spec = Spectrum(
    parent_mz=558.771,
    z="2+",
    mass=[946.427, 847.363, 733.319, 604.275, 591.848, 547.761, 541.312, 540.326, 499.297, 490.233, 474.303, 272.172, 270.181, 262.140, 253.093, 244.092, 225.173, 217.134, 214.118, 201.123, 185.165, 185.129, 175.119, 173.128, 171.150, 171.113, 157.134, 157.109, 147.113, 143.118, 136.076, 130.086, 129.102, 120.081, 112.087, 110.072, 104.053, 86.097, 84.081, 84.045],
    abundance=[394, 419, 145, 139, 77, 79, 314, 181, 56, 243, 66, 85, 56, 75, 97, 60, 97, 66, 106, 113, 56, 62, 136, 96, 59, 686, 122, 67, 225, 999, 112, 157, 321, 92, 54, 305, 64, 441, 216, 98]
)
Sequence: AVVNENPMDK (firm, 99%)
Monoisotopic mass: 1115.5281 Da
Matched intensity: 61%
Cleavages seen: 7 of 9
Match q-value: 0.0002
Protein's organism: Nematostella vectensis
Order not fixed by the main ion series: A1-V2, P7-M8
Peak labels:
84.045	immonium E-18
84.081	immonium K-17
104.053	immonium M
129.102	y1-18
130.086	y1-17
143.118	a2
147.113	y1
171.113	b2
214.118	VN internal
244.092	NE internal
262.140	y2
270.181	b3
490.233	y4
604.275	y5
733.319	y6
847.363	y7
946.427	y8

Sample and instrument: Source organism: Nematostella vectensis. The study compares proteomes, especially toxin abundances, across life stages of the sea anemone Nematostella vectensis. Unfertilized eggs (4 replicates) were re-run separately from other stages to avoid carry-over of abundant adult toxins, and one adult female sample was re-run for comparability with the earlier dataset. Digestion: trypsin. The mass spectrometer was Q Exactive. Charge deconvolution was applied to those fragments whose charge was readable.